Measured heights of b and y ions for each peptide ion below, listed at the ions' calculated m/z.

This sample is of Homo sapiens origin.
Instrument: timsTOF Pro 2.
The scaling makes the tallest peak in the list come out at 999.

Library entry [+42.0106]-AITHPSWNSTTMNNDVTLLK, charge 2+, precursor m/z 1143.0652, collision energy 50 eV
260.197	588	y_2
373.281	999	y_3
802.467	257	y_7
835.410	668	b_7
949.453	54	b_8
1137.532	139	b_10
1148.598	218	y_10
1450.721	45	y_13

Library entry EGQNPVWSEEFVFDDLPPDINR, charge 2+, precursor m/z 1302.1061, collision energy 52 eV
429.173	87	b_4
614.326	999	y_5
625.294	194	b_6
711.378	601	y_6
811.373	475	b_7
898.405	630	b_8
939.489	679	y_8
1027.448	359	b_9
1054.516	87	y_9
1201.585	262	y_10
1300.653	87	y_11
1303.559	534	b_11
1447.722	107	y_12
1549.696	223	b_13

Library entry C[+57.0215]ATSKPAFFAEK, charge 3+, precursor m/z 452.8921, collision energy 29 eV
232.075	357	b_2
333.123	262	b_3
347.193	428	y_3
420.155	514	b_4
469.261	595	y_8(2+)
494.261	447	y_4
505.742	438	b_9(2+)
563.301	352	y_10(2+)
598.819	404	y_11(2+)
641.329	152	y_5
712.366	390	y_6
716.340	271	b_7
809.419	999	y_7
863.408	209	b_8

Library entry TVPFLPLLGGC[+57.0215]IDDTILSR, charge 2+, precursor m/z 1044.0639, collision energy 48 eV
375.235	478	y_3
445.245	999	b_4
558.329	563	b_5
589.367	324	y_5
704.394	253	y_6
768.465	394	b_7
819.421	394	y_7
881.549	422	b_8
932.505	591	y_8
938.571	289	b_9
1092.535	295	y_9
1149.557	640	y_10
1206.578	366	y_11
1319.662	485	y_12
1432.746	450	y_13
1529.799	464	y_14

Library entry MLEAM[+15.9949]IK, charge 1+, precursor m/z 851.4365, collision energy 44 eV
245.132	770	b_2
260.197	675	y_2
374.174	604	b_3
478.269	993	y_4
592.247	617	b_5
607.312	611	y_5
705.331	999	b_6
720.396	585	y_6

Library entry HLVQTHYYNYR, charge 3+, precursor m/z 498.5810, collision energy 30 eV
350.219	834	b_3
452.225	999	y_3
478.277	78	b_4
508.733	869	y_7(2+)
521.759	739	b_8(2+)
579.325	478	b_5
615.289	460	y_4
622.296	878	y_9(2+)
778.352	460	y_5
915.411	478	y_6
1016.458	365	y_7

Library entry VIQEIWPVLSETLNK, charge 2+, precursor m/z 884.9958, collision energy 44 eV
341.218	314	b_3
470.261	999	b_4
583.345	636	b_5
604.330	173	y_5
691.362	158	y_6
769.424	173	b_6
804.446	173	y_7
903.515	167	y_8
1000.567	331	y_9
1078.630	124	b_9
1186.647	285	y_10
1299.731	121	y_11
1395.752	187	b_12
1428.773	176	y_12

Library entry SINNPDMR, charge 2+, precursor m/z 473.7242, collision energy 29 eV
306.159	850	y_2
315.166	607	b_3
429.209	644	b_4
632.282	775	y_5
746.325	999	y_6

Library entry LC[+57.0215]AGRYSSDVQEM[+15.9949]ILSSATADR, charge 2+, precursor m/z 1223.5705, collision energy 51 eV
533.268	400	y_5
558.282	369	b_5
820.416	999	y_8
933.500	484	y_9
1109.504	248	b_10
1626.725	297	b_14